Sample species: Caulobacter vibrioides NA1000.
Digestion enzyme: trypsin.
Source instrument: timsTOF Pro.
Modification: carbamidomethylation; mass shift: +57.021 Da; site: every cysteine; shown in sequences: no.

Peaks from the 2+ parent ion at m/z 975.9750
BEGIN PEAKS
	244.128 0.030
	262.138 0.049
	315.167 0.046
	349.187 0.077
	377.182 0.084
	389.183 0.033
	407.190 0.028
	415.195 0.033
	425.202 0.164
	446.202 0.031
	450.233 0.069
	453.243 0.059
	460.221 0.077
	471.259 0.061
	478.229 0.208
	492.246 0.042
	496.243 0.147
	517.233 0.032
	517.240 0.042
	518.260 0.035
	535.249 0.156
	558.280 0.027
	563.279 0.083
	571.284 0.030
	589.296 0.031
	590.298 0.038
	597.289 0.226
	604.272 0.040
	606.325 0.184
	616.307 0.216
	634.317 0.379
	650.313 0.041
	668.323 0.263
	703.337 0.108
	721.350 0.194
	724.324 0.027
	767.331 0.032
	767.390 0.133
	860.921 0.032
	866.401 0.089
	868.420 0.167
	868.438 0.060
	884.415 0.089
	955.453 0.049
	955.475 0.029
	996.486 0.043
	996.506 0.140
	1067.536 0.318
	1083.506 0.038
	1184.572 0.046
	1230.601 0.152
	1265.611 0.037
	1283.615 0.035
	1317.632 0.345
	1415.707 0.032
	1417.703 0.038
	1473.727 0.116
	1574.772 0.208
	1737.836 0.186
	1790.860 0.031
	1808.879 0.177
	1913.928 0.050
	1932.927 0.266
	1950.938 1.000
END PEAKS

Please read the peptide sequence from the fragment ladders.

The precursor ion at m/z 975.9750 carries charge 2+, so its neutral mass is 1949.935 Da.

y ions, from the C-terminus, starting at water plus a proton (19.018):
y2 262.138: +243.120 = a gap (could be D + K, or G + W, or R + S, in either order)
y3 425.202: +163.064 = Y
y4 496.243: +71.041 = A
y5 597.289: +101.046 = T
y6 668.323: +71.034 = A
y7 767.390: +99.067 = V
y8 868.438: +101.048 = T
y9 996.506: +128.068 = Q
y10 1067.536: +71.030 = A
y11 1230.601: +163.065 = Y
y12 1317.632: +87.031 = S
y ion 1473.727: +156.095 = a gap (could be R, or G + V, in either order)
y ion 1574.772: +101.045 = T
y ion 1737.836: +163.064 = Y
y ion 1808.879: +71.043 = A
Between the last y ion and the whole peptide (MH+): 142.06 = a mass that would fit A + A

b series from the N-terminal end, starting value H+ (1.007):
b ion 377.182: +376.175 = a stretch that the mass alone does not identify
b ion 478.229: +101.047 = T
b ion 535.249: +57.020 = G
b ion 634.317: +99.068 = V
b ion 721.350: +87.033 = S
b ion 884.415: +163.065 = Y
b ion 955.453: +71.038 = A
b ion 1083.506: +128.053 = Q
b ion 1184.572: +101.066 = T

The steps fix [gap 142.06]AYTGVSYAQTVATAY[gap 243.120], where a mass stands for residues that they leave open.

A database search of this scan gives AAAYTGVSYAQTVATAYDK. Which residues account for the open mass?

142.06 = AA (calculated 142.074)
243.120 = DK (calculated 243.122)
Total: 1949.937 Da calculated, 1949.935 Da from the precursor.

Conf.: confident
Fragment matches:
mz,ion
262.138,y_2
425.202,y_3
496.243,y_4
597.289,y_5
668.323,y_6
767.390,y_7
868.438,y_8
996.506,y_9
1067.536,y_10
1230.601,y_11
1317.632,y_12
1473.727,y_14
1574.772,y_15
1737.836,y_16
1808.879,y_17
377.182,b_4
478.229,b_5
535.249,b_6
634.317,b_7
721.350,b_8
884.415,b_9
955.453,b_10
1083.506,b_11
1184.572,b_12
1283.615,b_13
244.128,y_2-H2O
407.190,y_3-H2O
650.313,y_6-H2O
1790.860,y_17-H2O
460.221,b_5-H2O
517.240,b_6-H2O
616.307,b_7-H2O
703.337,b_8-H2O
866.401,b_9-H2O
1265.611,b_13-H2O
349.187,a_4
450.233,a_5
606.325,a_7
1950.938,precursor